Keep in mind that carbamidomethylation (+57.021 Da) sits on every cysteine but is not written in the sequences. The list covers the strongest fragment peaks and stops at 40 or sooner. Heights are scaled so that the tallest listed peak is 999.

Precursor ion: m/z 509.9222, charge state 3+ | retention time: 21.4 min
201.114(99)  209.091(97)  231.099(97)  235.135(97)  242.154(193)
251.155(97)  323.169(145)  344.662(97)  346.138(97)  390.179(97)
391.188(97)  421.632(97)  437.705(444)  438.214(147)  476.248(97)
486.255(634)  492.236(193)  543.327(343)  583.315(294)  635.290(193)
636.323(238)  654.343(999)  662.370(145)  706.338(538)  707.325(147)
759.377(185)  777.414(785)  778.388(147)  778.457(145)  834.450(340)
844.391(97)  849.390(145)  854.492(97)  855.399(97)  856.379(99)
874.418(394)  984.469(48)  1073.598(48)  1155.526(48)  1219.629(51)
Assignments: 635.290: y(5), 706.338: y(6), 874.418: y(8), 437.705: y(8) 2+, 391.188: y(11) 3+, 486.255: b(4), 583.315: b(5), 654.343: b(6), 344.662: y(6)-H2O 2+, 636.323: b(6)-H2O, 231.099: int(TE)
Peptide candidates:
  KVEEPAPAATEEEK (confidence 90%)
Chemical formula: C65H106N16O26
Precursor error: -1.1 ppm
Explained intensity: 48%
Cleavages seen: 6 of 13
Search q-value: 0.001
Precursor neutral mass: 1526.745 Da
Order not shown by the fragments: K1-E3, P7-A8, T10-K14

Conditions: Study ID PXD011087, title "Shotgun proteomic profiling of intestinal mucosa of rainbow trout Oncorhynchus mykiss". This sample is of Oncorhynchus mykiss origin. Recorded for this sample: material: posterior intestinal mucosa; treatment: Yersinia ruckeri biotype 2 (A7959-11) bath exposure; time: 3 days post exposure; extract: FASP tryptic digest. The protease here was trypsin. Run on TripleTOF 5600.